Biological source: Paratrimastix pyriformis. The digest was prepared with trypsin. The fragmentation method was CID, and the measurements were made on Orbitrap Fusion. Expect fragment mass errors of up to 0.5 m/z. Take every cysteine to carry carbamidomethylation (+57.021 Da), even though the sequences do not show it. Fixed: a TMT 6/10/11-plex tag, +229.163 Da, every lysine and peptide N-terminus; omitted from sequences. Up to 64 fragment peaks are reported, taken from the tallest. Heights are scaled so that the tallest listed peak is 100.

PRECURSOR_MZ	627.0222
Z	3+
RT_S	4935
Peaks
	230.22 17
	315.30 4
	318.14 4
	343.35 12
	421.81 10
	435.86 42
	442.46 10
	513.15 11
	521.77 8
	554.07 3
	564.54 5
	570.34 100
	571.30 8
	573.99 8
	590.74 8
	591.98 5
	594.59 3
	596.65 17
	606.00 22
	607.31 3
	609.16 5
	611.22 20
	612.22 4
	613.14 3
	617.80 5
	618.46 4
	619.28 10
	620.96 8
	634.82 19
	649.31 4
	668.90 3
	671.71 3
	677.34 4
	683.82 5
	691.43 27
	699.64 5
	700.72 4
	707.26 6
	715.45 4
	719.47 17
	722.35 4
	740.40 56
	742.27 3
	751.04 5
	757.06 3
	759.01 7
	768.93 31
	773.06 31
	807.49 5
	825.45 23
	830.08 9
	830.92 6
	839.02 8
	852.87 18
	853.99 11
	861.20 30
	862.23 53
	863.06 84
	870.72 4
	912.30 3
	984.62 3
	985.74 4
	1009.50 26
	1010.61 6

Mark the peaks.
315.30 a1, 318.14 y2-NH3, 343.35 b1, 435.86 b4++, 442.46 b2, 513.15 b6++ or y11+++, 570.34 b7++, 611.22 y4, 612.22 y4 iso1, 634.82 b8++, 683.82 y9++, 691.43 b9++, 719.47 y10++, 722.35 y5-H2O, 740.40 y5, 768.93 y11++, 773.06 b10++, 870.72 b4, 912.30 y7, 1009.50 y8, 1010.61 y8 iso1

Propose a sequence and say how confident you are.
LVAKPGDELYCR - 99%

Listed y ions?
y4, y5, y7, y8, y9, y10 and y11.

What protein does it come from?
rRNA adenine N(6)-methyltransferase (PAPYR_1682, A0ABQ8UT21), residues 152 to 163.